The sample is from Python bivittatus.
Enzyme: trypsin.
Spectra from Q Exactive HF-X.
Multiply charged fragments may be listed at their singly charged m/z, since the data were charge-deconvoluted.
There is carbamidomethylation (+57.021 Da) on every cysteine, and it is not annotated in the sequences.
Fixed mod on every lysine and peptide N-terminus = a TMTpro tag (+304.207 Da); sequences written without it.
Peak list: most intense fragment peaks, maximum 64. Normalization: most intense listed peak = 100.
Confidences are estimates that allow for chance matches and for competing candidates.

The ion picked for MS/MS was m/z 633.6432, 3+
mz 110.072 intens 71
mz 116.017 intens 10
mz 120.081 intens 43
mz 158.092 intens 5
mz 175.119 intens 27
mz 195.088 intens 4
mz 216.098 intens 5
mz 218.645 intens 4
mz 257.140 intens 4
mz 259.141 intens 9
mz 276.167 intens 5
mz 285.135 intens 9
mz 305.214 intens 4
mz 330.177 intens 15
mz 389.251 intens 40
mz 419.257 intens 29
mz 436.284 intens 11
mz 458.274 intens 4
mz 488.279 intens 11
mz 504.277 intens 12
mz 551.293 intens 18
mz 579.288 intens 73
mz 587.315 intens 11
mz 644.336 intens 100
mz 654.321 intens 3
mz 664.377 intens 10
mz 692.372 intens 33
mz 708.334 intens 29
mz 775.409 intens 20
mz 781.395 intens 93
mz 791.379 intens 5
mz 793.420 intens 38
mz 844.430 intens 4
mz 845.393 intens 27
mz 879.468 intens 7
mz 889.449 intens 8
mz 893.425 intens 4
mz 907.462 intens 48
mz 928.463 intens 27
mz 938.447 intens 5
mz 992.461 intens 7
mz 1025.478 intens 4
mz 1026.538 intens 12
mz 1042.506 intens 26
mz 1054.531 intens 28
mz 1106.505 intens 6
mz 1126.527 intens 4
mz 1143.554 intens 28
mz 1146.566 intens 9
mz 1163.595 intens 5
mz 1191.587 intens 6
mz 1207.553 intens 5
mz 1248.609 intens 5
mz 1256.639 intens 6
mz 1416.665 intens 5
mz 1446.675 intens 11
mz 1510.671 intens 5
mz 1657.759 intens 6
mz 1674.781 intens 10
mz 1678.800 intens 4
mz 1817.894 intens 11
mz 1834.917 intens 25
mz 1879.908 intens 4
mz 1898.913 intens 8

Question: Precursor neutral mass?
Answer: Applying (m/z − 1.00728) × 3 yields 1897.908 Da.

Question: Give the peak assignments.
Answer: 644.34 = y6-CH4SO, 781.40 = y7-CH4SO, 579.29 = b2, 110.07 = imm. H, 907.46 = b5, 120.08 = imm. F, 389.25 = y3, 793.42 = b4, 692.37 = b3, 419.26 = b1, 708.33 = y6, 1143.55 = y10-CH4SO, 1054.53 = b6, 175.12 = y1, 928.46 = y8-CH4SO, 845.39 = y7, 1042.51 = y9-CH4SO, 775.41 = b4-H2O, 551.29 = a2, 504.28 = y4, 1026.54 = a6, 587.32 = y5-CH4SO, 1446.68 = b10-CH4SO, 664.38 = a3, 259.14 = y2-NH3, 285.14 = int FH, 1898.91 = precursor, 889.45 = b5-H2O, 879.47 = a5, 992.46 = y8, 1106.51 = y9, 1191.59 = b7, 1256.64 = y11-CH4SO, 1416.67 = y12-CH4SO, 158.09 = y1-NH3, 1163.60 = a7, 1248.61 = b8, 276.17 = y2, 1207.55 = y10, 1510.67 = b10, 216.10 = int TN, 257.14 = int FH-CO, 195.09 = int HG, 305.21 = cleaved tag

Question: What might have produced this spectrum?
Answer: NCLTNFHGM[+15.9949]DLTR 99%

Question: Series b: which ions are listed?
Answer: b1, b2, b3, b4, b5, b6, b7, b8 and b10.

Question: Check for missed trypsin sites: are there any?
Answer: There are none.